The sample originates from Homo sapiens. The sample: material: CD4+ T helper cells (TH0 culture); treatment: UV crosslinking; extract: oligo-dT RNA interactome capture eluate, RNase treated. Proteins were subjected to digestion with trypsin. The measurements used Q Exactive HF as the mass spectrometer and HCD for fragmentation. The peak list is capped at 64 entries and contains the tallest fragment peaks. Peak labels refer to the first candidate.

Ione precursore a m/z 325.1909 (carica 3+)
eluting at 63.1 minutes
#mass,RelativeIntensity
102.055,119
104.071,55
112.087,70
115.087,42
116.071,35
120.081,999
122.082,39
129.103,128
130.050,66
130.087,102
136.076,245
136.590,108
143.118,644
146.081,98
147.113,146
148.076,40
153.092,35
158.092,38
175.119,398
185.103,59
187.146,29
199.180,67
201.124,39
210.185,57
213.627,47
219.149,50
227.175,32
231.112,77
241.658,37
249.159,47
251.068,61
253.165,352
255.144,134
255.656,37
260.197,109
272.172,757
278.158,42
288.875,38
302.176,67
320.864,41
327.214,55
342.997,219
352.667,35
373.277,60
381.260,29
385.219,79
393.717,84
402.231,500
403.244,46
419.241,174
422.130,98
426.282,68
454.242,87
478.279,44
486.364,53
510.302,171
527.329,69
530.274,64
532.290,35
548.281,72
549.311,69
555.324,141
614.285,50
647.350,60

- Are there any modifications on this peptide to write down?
  Yes. Reportable: carbamidomethylation on the N-terminus.

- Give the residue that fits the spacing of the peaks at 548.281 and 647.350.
  The distance between the peaks is 99.069, which fits the residue mass of valine (V), 99.068.

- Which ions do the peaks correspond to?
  {"y1+ +R": 175.119, "y2+ +P": 272.172, "y2++": 136.590, "y3+ +F": 419.241, "y4+ +E": 548.281, "y5+ +V": 647.350, "y6++ +R": 402.231, "b2+ +[Carbamidomethyl]-LR": 327.214, "b3+ +V": 426.282, "b4+ +E": 555.324, "y1-NH3+": 158.092, "y2-NH3+": 255.144, "y4-H2O+": 530.274, "y6-NH3++": 393.717, "a1+": 143.118, "a4+": 527.329, "int(RVE)": 385.219, "int(RVEF)": 532.290, "imm E": 102.055, "imm R-NH3": 112.087, "imm F": 120.081}

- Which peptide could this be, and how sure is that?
  [Carbamidomethyl]-LRVEFPR
Chance of being right: 85%
Close rivals: none close